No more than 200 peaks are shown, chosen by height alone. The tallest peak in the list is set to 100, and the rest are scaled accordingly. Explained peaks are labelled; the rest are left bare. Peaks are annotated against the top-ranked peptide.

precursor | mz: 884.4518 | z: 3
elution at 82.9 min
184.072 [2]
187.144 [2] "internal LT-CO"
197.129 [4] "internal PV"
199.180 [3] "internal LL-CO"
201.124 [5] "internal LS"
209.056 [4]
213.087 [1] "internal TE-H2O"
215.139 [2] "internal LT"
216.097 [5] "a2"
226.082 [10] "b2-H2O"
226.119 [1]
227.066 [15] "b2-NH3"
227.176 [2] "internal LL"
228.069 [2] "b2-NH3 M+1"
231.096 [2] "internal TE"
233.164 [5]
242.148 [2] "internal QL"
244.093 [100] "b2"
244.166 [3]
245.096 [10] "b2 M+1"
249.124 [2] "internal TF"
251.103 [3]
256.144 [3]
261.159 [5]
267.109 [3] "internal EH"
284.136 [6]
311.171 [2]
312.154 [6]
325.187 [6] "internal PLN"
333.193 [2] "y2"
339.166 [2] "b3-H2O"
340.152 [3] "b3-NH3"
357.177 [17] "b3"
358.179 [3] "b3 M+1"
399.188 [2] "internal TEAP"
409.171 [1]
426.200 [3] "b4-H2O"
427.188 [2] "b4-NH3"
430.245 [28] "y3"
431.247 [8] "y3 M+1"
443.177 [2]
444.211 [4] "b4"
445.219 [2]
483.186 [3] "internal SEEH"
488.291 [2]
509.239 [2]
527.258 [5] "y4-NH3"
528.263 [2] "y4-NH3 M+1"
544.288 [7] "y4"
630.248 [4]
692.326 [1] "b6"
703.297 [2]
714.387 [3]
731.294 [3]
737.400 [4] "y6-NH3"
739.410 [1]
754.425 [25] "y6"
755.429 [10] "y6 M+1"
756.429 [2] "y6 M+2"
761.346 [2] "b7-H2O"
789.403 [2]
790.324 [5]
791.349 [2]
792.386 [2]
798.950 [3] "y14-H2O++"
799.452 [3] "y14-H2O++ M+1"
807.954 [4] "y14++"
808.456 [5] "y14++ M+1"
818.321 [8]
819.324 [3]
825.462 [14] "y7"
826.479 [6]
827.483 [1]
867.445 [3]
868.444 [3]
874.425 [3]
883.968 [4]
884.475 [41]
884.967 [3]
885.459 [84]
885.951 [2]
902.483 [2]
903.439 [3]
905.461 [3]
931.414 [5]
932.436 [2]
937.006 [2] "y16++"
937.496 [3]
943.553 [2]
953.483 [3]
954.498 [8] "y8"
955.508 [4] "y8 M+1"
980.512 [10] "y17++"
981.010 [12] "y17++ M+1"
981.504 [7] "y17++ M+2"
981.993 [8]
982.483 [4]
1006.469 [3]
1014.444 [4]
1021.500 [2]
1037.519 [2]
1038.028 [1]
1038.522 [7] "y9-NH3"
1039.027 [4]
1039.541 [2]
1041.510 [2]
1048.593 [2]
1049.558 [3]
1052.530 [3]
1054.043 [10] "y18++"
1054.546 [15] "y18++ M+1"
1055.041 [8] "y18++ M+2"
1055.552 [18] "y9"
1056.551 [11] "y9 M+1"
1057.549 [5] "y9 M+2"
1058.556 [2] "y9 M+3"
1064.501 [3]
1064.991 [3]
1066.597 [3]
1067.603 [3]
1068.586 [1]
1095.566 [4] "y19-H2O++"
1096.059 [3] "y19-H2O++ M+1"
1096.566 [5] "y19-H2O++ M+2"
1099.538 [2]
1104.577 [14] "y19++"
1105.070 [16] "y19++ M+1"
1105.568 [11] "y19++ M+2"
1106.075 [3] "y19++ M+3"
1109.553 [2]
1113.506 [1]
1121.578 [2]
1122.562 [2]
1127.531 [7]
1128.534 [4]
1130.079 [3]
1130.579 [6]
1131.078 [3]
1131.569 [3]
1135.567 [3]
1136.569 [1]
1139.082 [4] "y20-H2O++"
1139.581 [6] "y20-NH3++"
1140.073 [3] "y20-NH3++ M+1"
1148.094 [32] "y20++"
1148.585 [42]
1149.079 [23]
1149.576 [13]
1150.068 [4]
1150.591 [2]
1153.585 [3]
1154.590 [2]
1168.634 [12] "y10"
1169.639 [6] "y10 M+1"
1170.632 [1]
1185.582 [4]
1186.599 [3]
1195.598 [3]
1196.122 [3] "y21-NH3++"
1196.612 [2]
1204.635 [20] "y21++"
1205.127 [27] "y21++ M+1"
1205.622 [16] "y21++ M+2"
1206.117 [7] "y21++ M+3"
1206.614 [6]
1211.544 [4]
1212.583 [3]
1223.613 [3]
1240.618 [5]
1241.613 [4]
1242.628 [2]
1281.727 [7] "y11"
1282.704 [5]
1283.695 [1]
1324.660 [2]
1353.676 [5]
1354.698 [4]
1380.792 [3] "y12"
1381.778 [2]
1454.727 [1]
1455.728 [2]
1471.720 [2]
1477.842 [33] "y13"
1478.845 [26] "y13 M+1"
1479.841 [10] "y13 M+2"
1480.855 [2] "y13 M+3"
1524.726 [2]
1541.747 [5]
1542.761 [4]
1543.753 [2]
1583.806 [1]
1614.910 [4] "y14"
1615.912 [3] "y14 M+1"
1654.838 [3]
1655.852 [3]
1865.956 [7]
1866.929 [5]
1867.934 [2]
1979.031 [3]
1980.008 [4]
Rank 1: DQLSTFSEEHPVLLTEAPLNPWK [near certain, 99%]
Modified residues: none
Chemical formula: C121H183N29O38
Intensity explained: 58%
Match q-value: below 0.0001
Observed mass: 2650.334 Da
Stretches of unproven order: D1-Q2, P18-L19, W22-K23

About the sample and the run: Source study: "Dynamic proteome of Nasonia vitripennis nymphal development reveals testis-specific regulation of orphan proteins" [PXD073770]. Species sampled: Nasonia vitripennis. Digestion protease: trypsin. The peptides were measured on Q Exactive HF.